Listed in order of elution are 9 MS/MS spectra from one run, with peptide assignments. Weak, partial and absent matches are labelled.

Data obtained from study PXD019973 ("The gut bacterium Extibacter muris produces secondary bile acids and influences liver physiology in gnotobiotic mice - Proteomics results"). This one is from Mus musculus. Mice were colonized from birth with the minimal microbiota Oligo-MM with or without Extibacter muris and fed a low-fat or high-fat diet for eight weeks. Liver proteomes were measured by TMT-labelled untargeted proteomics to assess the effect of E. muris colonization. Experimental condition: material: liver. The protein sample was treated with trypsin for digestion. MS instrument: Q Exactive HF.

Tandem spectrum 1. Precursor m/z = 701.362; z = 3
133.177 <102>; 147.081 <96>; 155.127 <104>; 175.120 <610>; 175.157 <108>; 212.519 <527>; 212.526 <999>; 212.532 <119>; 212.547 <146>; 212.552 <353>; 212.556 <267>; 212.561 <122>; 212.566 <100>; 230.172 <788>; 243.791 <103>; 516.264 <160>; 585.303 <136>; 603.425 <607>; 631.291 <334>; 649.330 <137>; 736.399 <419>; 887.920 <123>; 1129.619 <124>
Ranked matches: unknown

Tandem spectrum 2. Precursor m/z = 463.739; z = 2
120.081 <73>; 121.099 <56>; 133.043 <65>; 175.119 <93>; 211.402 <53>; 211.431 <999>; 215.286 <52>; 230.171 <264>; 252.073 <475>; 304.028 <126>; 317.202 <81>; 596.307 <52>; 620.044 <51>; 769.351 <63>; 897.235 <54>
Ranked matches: no reliable match

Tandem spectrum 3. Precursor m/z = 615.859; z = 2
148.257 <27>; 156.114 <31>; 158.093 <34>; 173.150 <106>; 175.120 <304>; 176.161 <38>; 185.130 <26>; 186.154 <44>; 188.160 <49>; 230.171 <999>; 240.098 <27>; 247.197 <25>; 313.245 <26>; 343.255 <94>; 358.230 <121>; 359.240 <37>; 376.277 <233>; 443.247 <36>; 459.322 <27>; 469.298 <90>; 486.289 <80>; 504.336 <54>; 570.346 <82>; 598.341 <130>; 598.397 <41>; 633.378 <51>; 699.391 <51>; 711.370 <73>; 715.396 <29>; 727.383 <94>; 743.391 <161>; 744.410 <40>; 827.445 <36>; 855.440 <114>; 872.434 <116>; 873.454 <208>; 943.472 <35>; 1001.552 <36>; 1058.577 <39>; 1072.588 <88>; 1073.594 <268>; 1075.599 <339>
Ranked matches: unknown

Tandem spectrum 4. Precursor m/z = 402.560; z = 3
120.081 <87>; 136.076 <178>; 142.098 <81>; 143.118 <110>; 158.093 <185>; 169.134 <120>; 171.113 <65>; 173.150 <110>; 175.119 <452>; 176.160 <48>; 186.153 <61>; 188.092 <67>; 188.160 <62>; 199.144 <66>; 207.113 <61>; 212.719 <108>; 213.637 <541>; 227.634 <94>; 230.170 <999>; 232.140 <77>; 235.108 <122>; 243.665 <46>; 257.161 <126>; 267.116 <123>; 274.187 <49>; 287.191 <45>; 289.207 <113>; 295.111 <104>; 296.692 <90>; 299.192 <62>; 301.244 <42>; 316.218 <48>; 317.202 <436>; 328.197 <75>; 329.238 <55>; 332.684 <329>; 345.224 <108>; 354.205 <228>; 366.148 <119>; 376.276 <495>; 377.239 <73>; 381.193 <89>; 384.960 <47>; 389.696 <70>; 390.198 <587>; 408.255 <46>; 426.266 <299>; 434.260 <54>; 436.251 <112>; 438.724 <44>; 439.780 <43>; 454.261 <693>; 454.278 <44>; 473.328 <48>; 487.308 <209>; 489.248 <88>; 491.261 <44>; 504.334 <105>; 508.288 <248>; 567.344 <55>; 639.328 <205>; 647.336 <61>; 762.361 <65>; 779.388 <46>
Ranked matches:
1. (tmt)-SHLMYAVR: 0.98
Modified residues: a TMT 6/10/11-plex tag on the N-terminus
Matched intensity: 47%
Order not shown by the fragments: none
Fragment ions: 136.076 = imm. Y; 158.093 = y1-NH3; 175.119 = y1; 227.634 = b2²⁺; 230.170 = tag ion; 257.161 = y2-NH3; 274.187 = y2; 289.207 = a1; 317.202 = b1; 328.197 = y3-NH3; 345.224 = y3; 366.148 = internal MYA; 426.266 = a2; 436.251 = b2-H2O; 454.261 = b2; 491.261 = y4-NH3; 508.288 = y4; 567.344 = b3; 639.328 = y5

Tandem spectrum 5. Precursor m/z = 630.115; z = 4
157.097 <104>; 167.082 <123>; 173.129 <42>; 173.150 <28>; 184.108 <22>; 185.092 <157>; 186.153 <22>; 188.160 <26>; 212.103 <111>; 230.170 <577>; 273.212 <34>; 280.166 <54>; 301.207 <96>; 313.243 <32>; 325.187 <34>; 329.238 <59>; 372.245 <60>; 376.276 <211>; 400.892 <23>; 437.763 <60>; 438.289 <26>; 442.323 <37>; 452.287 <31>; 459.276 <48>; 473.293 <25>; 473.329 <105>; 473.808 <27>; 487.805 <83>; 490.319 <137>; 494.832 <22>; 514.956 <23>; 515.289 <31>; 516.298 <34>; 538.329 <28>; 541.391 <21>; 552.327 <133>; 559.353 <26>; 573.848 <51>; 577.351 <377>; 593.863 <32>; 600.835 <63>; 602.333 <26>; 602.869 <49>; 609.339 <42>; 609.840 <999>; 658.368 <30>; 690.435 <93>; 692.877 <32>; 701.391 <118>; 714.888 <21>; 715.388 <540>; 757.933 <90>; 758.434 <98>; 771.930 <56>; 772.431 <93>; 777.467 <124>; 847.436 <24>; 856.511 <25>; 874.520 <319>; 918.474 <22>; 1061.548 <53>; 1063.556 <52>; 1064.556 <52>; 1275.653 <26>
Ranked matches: none found

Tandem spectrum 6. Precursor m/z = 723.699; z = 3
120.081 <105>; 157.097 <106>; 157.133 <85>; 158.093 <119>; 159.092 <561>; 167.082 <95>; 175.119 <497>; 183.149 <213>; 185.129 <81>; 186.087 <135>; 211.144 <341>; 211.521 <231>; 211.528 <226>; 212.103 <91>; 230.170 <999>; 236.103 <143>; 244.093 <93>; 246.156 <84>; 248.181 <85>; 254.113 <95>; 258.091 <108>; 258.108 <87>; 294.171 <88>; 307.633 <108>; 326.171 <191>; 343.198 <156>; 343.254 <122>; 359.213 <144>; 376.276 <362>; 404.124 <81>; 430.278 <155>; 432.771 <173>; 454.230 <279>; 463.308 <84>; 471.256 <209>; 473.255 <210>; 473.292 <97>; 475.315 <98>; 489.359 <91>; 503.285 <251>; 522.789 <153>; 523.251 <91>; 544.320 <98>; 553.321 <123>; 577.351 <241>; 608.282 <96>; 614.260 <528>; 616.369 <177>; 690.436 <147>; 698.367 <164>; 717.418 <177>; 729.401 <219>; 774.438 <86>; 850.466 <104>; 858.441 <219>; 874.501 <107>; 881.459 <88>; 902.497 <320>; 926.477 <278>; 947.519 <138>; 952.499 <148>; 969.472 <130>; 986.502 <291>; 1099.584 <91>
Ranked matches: no reliable match

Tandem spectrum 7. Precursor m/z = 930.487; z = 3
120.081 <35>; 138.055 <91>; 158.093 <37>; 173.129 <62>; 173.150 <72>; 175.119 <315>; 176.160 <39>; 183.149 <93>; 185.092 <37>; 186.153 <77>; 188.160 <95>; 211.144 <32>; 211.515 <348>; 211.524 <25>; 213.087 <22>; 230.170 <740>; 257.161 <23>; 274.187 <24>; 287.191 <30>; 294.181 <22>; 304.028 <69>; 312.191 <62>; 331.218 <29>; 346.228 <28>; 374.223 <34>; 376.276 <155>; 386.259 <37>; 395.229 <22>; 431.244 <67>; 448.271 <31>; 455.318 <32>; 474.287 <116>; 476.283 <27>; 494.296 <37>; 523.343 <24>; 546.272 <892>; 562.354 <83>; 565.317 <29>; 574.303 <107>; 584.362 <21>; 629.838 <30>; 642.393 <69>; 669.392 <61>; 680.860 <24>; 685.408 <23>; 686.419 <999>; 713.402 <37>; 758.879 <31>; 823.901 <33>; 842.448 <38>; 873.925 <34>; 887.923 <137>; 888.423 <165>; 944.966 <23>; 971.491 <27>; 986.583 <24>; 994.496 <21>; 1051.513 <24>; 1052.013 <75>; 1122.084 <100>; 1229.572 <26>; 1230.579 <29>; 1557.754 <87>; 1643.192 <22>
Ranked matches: no reliable match

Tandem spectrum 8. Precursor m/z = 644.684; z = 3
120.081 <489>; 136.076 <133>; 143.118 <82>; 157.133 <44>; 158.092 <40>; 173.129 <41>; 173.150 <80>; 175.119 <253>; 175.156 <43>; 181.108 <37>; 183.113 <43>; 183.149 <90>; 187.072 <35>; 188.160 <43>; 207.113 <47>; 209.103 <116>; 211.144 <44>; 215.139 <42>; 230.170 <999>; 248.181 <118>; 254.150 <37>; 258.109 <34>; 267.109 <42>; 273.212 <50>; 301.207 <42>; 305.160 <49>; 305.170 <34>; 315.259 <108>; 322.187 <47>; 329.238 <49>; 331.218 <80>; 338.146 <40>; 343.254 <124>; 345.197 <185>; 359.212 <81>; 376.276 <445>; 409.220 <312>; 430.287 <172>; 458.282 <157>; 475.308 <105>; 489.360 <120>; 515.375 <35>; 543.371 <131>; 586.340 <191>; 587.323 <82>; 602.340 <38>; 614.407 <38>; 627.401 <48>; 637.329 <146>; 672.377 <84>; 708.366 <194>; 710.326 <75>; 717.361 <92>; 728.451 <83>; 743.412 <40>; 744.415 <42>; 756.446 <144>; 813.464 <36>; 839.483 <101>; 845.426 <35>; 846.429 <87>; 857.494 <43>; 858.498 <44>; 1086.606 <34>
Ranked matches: unidentified

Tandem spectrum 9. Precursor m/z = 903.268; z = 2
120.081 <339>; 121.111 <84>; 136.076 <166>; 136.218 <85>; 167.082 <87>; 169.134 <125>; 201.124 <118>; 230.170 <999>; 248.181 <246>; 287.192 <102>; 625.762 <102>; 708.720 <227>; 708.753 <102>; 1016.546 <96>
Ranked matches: no confident match